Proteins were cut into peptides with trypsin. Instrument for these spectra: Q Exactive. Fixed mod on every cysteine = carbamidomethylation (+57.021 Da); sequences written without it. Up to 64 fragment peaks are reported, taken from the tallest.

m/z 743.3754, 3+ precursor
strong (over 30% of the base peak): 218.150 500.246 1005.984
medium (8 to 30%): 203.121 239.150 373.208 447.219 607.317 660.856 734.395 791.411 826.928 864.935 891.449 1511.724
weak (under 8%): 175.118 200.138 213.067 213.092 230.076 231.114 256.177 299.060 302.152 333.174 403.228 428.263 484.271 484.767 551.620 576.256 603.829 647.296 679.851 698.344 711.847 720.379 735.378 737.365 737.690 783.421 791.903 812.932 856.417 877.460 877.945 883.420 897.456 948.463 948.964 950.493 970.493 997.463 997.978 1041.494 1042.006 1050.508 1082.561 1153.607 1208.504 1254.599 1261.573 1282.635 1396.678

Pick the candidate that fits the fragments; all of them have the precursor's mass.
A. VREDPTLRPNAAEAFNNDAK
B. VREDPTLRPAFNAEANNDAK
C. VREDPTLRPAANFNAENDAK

Option C. b and y ions with a match: 14 for A, 14 for B and 20 for C.

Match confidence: 99%
Peak identities:
* 500.246 = b4
* 1005.984 = b18^2
* 218.150 = y2
* 864.935 = y16^2
* 791.411 = b14^2
* 891.449 = b16^2
* 660.856 = b12^2
* 447.219 = y4
* 734.395 = b13^2
* 239.150 = b2-17
* 826.928 = b15^2
* 484.271 = b8^2
* 737.690 = prec-17^3
* 948.964 = b17^2 iso1
* 856.417 = y16-17^2
* 950.493 = b8-17
* 333.174 = y3
* 1041.494 = b19^2
* 200.138 = y2-18
* 698.344 = b6
* 997.463 = b18-17^2
* 1261.573 = y12
* 647.296 = y6
* 948.463 = b17^2
* 737.365 = prec-18^3
* 230.076 = internal-ND
* 256.177 = b2
* 603.829 = b11^2
* 576.256 = y5